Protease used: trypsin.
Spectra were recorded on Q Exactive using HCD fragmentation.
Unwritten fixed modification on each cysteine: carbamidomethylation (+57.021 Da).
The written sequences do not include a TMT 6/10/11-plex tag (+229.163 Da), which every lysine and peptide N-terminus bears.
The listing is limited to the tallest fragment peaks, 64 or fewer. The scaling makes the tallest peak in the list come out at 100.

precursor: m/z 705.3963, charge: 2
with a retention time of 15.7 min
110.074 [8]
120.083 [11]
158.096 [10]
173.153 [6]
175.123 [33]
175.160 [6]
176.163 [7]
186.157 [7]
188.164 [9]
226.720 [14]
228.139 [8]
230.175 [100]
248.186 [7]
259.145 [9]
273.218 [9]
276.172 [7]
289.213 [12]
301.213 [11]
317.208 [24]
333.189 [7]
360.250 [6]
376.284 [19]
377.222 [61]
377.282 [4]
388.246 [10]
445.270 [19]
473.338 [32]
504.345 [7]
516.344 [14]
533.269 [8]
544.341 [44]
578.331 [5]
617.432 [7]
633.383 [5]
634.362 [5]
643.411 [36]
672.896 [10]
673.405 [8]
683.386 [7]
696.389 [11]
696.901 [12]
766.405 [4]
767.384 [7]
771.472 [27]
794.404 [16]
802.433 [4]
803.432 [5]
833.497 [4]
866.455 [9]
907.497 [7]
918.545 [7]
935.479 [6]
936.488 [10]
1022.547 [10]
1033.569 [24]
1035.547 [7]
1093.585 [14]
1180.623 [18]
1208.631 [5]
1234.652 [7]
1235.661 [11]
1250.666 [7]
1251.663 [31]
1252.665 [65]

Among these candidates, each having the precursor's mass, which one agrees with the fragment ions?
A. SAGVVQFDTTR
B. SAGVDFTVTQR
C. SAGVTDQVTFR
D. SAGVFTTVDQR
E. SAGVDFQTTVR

Answer: A (SAGVVQFDTTR).

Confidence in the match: confident
Peak labels:
m/z 120.083: imm. F
m/z 158.096: y1-NH3
m/z 175.123: y1
m/z 228.139: internal VQ
m/z 230.175: whole tag
m/z 259.145: y2-NH3
m/z 276.172: y2
m/z 289.213: a1
m/z 317.208: b1
m/z 360.250: a2
m/z 377.222: y3
m/z 388.246: b2
m/z 445.270: b3
m/z 516.344: a4
m/z 544.341: b4
m/z 643.411: b5
m/z 696.389: p-H2O^2
m/z 696.901: p-H2O^2 isotope
m/z 767.384: y6
m/z 771.472: b6
m/z 866.455: y7
m/z 918.545: b7
m/z 1022.547: y9
m/z 1033.569: b8
m/z 1093.585: y10
m/z 1235.661: b10